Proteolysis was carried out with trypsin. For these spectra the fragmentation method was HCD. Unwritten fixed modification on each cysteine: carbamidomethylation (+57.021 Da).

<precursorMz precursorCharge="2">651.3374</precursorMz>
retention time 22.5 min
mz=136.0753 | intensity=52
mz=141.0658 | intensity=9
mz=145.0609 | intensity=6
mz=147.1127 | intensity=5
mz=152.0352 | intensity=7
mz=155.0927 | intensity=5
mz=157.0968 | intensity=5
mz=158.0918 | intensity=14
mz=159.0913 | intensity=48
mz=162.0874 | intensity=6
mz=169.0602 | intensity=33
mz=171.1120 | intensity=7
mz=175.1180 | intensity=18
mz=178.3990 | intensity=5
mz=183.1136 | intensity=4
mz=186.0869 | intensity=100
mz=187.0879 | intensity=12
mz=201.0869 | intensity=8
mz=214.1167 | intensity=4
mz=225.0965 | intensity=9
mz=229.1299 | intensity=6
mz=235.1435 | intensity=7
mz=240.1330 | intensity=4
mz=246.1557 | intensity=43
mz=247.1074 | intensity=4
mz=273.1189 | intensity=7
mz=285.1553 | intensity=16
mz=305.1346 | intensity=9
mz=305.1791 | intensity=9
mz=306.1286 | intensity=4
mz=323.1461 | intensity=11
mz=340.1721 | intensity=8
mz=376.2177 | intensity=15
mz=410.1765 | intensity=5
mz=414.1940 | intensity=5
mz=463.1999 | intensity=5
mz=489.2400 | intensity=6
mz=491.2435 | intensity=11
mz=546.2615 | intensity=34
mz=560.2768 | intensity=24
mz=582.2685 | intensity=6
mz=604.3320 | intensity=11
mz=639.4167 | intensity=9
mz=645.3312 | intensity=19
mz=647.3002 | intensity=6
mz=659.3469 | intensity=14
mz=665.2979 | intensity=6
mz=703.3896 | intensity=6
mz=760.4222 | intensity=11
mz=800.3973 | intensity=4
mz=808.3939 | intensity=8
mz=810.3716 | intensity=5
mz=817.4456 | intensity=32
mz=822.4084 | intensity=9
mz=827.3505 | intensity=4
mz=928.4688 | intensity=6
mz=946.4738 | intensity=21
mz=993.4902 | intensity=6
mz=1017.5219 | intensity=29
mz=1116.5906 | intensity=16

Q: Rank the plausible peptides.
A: GQVAEGGVLDASAK, probability 0.99

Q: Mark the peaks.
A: 147.1127 y1 | 157.0968 internal GV | 158.0918 a2 | 169.0602 b2-17 | 171.1120 internal VA | 186.0869 b2 | 187.0879 b2+i | 201.0869 internal AE | 214.1167 internal GGV | 285.1553 b3 | 305.1791 y3 | 376.2177 y4 | 491.2435 y5 | 604.3320 y6 | 703.3896 y7 | 760.4222 y8 | 817.4456 y9 | 928.4688 y10-18 | 946.4738 y10 | 1017.5219 y11 | 1116.5906 y12

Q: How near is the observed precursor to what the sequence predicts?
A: Using the theoretical m/z of 651.3384, one obtains an error of -1.6 ppm.

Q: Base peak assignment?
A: Ion b2 is the peak at m/z 186.0869: the first 2 residues (GQ), charge 1+.

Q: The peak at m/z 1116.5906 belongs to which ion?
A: You are looking at y12 at m/z 1116.5906, which corresponds to the last 12 residues (VAEGGVLDASAK), charge 1+.